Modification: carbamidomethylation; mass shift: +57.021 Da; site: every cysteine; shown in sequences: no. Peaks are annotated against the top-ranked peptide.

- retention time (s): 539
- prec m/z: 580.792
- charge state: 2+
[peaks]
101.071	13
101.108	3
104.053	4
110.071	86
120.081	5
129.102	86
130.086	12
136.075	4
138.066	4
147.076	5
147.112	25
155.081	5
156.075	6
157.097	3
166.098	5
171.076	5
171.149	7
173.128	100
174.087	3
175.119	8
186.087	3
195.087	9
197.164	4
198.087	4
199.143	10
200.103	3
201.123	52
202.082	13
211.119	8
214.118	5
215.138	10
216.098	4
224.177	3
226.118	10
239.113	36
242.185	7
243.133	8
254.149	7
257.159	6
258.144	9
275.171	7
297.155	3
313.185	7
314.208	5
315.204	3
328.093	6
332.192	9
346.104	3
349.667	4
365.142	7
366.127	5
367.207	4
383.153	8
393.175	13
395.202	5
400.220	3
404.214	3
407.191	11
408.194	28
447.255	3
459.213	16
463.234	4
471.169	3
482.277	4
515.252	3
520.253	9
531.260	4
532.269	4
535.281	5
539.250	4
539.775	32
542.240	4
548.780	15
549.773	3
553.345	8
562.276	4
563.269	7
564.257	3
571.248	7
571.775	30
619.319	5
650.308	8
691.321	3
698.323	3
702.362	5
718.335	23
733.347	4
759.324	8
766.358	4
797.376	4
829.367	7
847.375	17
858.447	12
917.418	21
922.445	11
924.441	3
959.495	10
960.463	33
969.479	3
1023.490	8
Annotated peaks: y1 +K at 147.112, y2 +Q at 275.171, y3 +E at 404.214, y4 +Q at 532.269, y6 +GE at 718.335, y7 +E at 847.375, y8 +L at 960.463, b2 +TV at 201.123, b3 +L at 314.208, y1-H2O at 129.102, y1-NH3 at 130.086, y2-H2O at 257.159, y2-NH3 at 258.144, y4-NH3 at 515.252, y7-H2O at 829.367, a2 at 173.128, imm(Q) at 101.071, imm(K) at 101.108
Hits:
- TVLEGEQEQK (99%)
Formula: C48H81N13O20
Bonds covered: 7 of 9
Measured neutral mass: 1159.569 Da
Likely also present: HTGVM(ox)VGMGQK, 2+, precursor 580.78. Ions: b2 at 239.113, y3 at 332.192, b4 at 395.202, y4 at 463.234, y5 at 520.253, b5 at 542.240, y6 at 619.319, b7 at 698.323, y7 at 766.358, y9 at 922.445, y10 at 1023.490

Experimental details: The material is from Arabidopsis thaliana. Digestion: trypsin. Fragmentation was carried out by HCD, with LTQ as the instrument.